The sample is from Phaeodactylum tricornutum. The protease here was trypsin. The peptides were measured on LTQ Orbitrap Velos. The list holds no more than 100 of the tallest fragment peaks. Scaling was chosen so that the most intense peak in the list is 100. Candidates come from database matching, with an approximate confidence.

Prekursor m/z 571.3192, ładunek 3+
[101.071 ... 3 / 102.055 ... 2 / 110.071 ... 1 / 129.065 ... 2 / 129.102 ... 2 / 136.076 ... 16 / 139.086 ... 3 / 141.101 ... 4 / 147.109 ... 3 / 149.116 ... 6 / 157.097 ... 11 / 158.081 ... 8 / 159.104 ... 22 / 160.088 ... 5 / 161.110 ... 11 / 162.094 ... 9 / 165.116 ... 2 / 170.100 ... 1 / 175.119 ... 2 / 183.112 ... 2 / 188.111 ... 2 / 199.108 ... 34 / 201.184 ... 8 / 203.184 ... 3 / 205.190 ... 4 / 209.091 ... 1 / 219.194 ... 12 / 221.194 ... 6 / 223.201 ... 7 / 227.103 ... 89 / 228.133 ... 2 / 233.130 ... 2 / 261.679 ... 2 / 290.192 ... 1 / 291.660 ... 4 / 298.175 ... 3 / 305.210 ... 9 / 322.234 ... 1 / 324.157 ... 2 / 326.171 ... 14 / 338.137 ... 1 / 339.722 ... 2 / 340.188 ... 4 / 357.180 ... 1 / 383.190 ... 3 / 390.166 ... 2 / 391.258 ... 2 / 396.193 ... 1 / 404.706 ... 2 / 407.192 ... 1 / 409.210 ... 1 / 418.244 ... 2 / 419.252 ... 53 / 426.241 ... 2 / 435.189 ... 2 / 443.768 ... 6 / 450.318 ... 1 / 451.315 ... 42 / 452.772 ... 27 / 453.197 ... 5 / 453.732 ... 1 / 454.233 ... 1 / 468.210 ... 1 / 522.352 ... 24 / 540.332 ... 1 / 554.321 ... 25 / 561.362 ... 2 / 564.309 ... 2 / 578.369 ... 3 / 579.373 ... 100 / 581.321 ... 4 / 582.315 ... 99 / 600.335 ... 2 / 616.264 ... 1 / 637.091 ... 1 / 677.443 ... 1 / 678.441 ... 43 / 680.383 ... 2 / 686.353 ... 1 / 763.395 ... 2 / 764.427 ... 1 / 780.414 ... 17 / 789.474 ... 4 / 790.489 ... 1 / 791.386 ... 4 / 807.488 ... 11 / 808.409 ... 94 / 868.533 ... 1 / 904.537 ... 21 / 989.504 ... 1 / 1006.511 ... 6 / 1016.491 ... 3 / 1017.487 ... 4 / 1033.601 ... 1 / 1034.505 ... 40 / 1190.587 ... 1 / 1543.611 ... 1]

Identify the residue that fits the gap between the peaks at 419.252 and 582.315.
The match is tyrosine (Y): gap 163.063, residue mass 163.063.

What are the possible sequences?
[+304.2054]-NYPEPEVGAK[+304.2054] (confidence 99%)

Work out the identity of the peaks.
[(579.373, "y3"), (582.315, "b2"), (808.409, "b4"), (227.103, "internal PE"), (419.252, "b1"), (678.441, "y4"), (451.315, "y1"), (1034.505, "b6"), (199.108, "internal PE-CO"), (452.772, "y6 2+"), (554.321, "a2"), (522.352, "y2"), (904.537, "y6"), (780.414, "a4"), (136.076, "imm Y"), (326.171, "internal PEV"), (157.097, "internal VG"), (807.488, "y5"), (305.210, "whole tag"), (443.768, "y6-H2O 2+"), (1006.511, "a6"), (453.197, "internal PEPE"), (791.386, "b4-NH3"), (1017.487, "b6-NH3"), (789.474, "y5-H2O"), (1016.491, "b6-H2O"), (101.071, "internal GA-CO"), (383.190, "internal PEVG"), (339.722, "y4 2+"), (129.102, "internal VG-CO"), (102.055, "imm E"), (261.679, "y2 2+"), (390.166, "internal YPE"), (391.258, "a1"), (129.065, "internal GA"), (228.133, "internal VGA"), (564.309, "b2-H2O"), (561.362, "y3-H2O"), (209.091, "internal PE-H2O"), (290.192, "y3 2+"), (1190.587, "b8")]

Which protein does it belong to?
Uncharacterized protein (PHATRDRAFT_37959, B7G4J1), residues 127 to 136.

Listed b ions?
b1, b2, b4, b6 and b8.